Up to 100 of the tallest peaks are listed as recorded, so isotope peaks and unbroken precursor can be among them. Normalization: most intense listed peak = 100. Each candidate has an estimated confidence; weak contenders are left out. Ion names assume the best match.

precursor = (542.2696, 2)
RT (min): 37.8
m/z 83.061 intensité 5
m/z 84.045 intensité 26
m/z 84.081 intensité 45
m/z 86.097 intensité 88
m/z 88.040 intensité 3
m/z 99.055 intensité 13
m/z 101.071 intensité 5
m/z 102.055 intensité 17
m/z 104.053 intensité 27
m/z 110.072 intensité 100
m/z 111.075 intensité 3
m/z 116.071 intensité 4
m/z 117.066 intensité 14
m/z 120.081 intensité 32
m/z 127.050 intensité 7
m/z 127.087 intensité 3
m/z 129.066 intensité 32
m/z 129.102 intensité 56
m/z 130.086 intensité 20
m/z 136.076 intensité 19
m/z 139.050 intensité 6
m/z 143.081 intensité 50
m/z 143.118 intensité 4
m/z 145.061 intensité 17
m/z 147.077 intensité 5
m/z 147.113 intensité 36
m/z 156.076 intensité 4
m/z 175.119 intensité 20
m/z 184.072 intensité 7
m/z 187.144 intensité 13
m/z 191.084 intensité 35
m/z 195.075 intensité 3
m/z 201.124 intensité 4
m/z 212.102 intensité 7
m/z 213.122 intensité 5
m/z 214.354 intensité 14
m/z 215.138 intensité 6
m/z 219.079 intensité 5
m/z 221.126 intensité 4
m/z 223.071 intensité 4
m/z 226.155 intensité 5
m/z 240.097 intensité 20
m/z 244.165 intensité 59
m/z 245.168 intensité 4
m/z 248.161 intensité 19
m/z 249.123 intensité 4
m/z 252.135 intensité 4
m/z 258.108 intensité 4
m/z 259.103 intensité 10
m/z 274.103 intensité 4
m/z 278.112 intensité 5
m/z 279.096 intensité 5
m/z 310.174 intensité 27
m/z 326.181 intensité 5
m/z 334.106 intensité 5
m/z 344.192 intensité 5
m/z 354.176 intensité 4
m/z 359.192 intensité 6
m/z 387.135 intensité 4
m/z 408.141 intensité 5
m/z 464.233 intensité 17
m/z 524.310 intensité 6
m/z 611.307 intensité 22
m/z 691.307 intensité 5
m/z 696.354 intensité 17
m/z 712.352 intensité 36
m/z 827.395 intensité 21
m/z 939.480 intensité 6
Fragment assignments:
147.113 y1 +K
248.161 y2 +T
464.233 y4 +SE
611.307 y5 +F
712.352 y6 +T
939.480 y9 +GGL
145.061 b2 +GS
259.103 b4 +GG
129.102 y1-H2O
130.086 y1-NH3
359.192 y3-H2O
127.050 b2-H2O
184.072 b3-H2O
354.176 b5-H2O
117.066 a2
84.045 imm(E-H2O)
84.081 imm(K-NH3)
86.097 imm(L/I)
102.055 imm(E)
120.081 imm(F)
Top hit: GSGGLTFSETK (prob. 99%)
Modified residues: none
Elemental formula: C46H74N12O18
Calculated mass: 1082.5244 Da
Error: +0.2 ppm
Measured neutral mass: 1082.525 Da

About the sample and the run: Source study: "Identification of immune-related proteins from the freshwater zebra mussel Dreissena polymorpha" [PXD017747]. Sample source (organism): Dreissena polymorpha. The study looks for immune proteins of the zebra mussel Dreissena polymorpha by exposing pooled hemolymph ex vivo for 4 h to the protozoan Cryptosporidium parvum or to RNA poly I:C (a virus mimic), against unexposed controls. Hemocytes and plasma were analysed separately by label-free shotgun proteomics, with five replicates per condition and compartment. The protein sample was treated with trypsin for digestion. These spectra were measured on Q Exactive HF.